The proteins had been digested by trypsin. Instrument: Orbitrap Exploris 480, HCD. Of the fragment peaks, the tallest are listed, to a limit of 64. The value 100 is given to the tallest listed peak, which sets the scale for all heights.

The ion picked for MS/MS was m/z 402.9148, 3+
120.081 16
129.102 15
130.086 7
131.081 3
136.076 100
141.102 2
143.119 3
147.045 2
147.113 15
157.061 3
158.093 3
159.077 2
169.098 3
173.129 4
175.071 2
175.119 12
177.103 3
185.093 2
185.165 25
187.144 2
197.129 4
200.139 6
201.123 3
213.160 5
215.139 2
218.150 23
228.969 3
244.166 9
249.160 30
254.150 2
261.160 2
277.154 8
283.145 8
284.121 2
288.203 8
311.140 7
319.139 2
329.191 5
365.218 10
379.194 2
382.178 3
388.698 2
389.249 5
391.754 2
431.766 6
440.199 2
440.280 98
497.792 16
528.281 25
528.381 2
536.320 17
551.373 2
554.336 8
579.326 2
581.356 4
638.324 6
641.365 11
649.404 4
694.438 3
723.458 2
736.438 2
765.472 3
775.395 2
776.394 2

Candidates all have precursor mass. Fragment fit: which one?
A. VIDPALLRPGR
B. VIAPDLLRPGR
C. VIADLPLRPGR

VIDPALLRPGR, candidate A. Matches (b and y ions) = 7 for A, 5 for B and 5 for C.

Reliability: 99%
What each peak is:
158.09	y1-NH3
175.12	y1
185.17	a2
213.16	b2
329.19	y3
391.75	y7++
431.77	y8-NH3++
440.28	y8++
497.79	y9++
554.34	y10++
581.36	y5-NH3
694.44	y6-NH3
765.47	y7-NH3